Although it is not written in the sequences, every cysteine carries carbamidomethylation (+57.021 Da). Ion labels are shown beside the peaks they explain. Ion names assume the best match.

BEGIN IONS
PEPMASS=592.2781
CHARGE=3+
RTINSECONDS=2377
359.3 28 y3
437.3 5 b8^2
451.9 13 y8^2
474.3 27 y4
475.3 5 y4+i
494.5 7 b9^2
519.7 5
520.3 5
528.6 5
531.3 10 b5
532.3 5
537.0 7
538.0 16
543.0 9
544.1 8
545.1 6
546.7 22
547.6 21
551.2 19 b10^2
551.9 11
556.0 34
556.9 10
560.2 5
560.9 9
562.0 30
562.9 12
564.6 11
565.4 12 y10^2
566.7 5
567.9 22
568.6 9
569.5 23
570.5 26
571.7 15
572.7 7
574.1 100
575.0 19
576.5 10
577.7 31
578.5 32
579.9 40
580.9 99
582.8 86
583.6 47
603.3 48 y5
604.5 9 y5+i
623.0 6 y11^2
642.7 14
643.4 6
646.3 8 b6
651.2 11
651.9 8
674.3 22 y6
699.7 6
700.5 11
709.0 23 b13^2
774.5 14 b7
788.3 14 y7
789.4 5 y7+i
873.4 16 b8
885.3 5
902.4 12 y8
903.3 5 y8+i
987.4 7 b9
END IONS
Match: KSSDIDQVNNAEDPSR
Confidence: firm
Modified residues: none | Calculated monoisotopic mass: 1773.8129 Da | Share of listed intensity explained: 27% | Protein: Coronin-like protein (CRN1, Q06440) | Position in protein: 483-498 | Species: Saccharomyces cerevisiae | Observed mass: 1773.812 Da

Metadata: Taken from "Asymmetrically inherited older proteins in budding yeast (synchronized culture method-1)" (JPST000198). Sample organism: Saccharomyces cerevisiae. The sample: material: daughter cells; treatment: alpha-factor synchronization; time: one cell cycle after G1 release; fraction: fraction 3. Protease used: trypsin. Source instrument: LTQ Orbitrap. Fragments were measured at unit resolution, so match them within 0.5 m/z.